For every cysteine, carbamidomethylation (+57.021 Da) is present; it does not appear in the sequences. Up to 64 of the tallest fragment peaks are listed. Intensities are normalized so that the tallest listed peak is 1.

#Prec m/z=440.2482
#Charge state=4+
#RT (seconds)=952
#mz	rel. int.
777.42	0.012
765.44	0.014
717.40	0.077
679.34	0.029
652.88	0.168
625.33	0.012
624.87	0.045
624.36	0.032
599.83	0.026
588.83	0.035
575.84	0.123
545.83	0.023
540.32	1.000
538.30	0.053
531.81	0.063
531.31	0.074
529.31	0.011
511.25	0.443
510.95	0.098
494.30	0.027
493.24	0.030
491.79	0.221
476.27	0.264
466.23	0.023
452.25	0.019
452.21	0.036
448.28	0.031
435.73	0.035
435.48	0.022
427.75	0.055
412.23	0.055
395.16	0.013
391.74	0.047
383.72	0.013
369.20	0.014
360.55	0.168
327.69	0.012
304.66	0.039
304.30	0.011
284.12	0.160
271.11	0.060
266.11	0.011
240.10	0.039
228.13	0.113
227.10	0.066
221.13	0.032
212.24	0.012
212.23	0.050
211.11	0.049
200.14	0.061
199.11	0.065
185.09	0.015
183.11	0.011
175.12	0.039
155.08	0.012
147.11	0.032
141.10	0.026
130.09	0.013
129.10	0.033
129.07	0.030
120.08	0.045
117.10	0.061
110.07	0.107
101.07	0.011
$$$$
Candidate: VQPEGPAPSLPRPERK, almost certain, 99%
Modified residues: none
Calculated monoisotopic mass: 1756.9584 Da
Mass error: +3.0 ppm
Backbone bonds with an ion: 11 of 15
Source protein: Cyclic AMP-dependent transcription factor ATF-6 beta (ATF6B, Q99941)
Taxon: Homo sapiens
Annotated peaks:
540.32	y9++
511.25	b5
491.79	y8++
360.55	y9+++
652.88	y12++
284.12	internal PEG
575.84	y10++
228.13	b2
510.95	y14+++
717.40	y13++
531.31	y9-H2O++
227.10	internal PE
199.11	internal PE-CO
531.81	y9-NH3++
200.14	a2
211.11	b2-NH3
391.74	y6++
624.87	y11++ iso1
452.21	internal PEGPA
129.10	y1-H2O
624.36	y11++
147.11	y1
448.28	y7++
493.24	b5-H2O
679.34	b7
185.09	internal PS
765.44	y6-NH3
130.09	y1-NH3
155.08	internal GP
101.07	immonium Q
266.11	internal PEG-H2O
529.31	y4

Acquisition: The sample material stems from Homo sapiens. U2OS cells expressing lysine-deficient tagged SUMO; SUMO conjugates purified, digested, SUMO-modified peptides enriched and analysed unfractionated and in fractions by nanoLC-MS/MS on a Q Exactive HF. Sample conditions: strain: U2OS; material: cells; method: Q Exactive HF; fraction: F5. enzyme=trypsin. Peptide fragmentation: HCD.